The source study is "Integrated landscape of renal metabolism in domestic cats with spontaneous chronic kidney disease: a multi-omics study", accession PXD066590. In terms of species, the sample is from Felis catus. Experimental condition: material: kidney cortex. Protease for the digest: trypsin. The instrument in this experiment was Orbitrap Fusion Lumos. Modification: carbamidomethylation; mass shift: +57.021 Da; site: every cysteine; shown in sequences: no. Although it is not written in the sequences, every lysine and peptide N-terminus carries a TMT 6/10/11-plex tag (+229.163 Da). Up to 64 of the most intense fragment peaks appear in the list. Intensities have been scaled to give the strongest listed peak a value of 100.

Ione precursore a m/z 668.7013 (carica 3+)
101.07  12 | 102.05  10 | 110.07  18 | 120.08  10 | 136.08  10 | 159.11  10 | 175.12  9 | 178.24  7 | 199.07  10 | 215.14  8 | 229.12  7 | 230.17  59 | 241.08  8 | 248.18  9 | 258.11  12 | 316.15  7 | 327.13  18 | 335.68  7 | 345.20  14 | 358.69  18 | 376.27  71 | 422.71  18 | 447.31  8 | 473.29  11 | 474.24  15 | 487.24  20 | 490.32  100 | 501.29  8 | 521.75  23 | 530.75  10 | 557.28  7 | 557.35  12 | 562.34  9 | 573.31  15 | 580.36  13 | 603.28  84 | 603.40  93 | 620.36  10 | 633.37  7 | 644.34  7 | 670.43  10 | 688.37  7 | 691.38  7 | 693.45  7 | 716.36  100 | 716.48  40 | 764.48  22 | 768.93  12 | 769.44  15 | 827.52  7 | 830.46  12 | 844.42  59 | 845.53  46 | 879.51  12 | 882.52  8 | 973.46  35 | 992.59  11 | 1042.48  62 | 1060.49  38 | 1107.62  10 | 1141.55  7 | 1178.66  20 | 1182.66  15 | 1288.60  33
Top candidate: EDEIQESVEIINK (prob. 98%)
Molecular formula: C81[13C]8H148N18[15N]2O31 | Error: -0.4 ppm | Matched intensity: 65% | Bonds covered: 11 of 12 | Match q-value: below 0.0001 | Protein's organism: Felis catus | Residues the ladder does not order: E1-D2
Assigned peaks:
101.07  12 Imm-Q | 102.05  10 Imm-E | 110.07  18 unassigned | 120.08  10 unassigned | 136.08  10 unassigned | 159.11  10 unassigned | 175.12  9 unassigned | 178.24  7 unassigned | 199.07  10 unassigned | 215.14  8 unassigned | 229.12  7 int VE | 230.17  59 intact tag | 241.08  8 unassigned | 248.18  9 unassigned | 258.11  12 int QE | 316.15  7 int ESV | 327.13  18 unassigned | 335.68  7 unassigned | 345.20  14 unassigned | 358.69  18 unassigned | 376.27  71 y1+ | 422.71  18 unassigned | 447.31  8 unassigned | 473.29  11 y2-NH3+ | 474.24  15 b2+ | 487.24  20 unassigned | 490.32  100 y2+ | 501.29  8 unassigned | 521.75  23 unassigned | 530.75  10 unassigned | 557.28  7 unassigned | 557.35  12 unassigned | 562.34  9 unassigned | 573.31  15 unassigned | 580.36  13 unassigned | 603.28  84 b3+ | 603.40  93 y3+ | 620.36  10 unassigned | 633.37  7 unassigned | 644.34  7 unassigned | 670.43  10 unassigned | 688.37  7 a4+ | 691.38  7 unassigned | 693.45  7 unassigned | 716.36  100 b4+ | 716.48  40 y4+ | 764.48  22 unassigned | 768.93  12 unassigned | 769.44  15 unassigned | 827.52  7 y5-H2O+ | 830.46  12 unassigned | 844.42  59 b5+ | 845.53  46 y5+ | 879.51  12 unassigned | 882.52  8 unassigned | 973.46  35 b6+ | 992.59  11 unassigned | 1042.48  62 b7-H2O+ | 1060.49  38 b7+ | 1107.62  10 unassigned | 1141.55  7 b8-H2O+ | 1178.66  20 unassigned | 1182.66  15 unassigned | 1288.60  33 b9+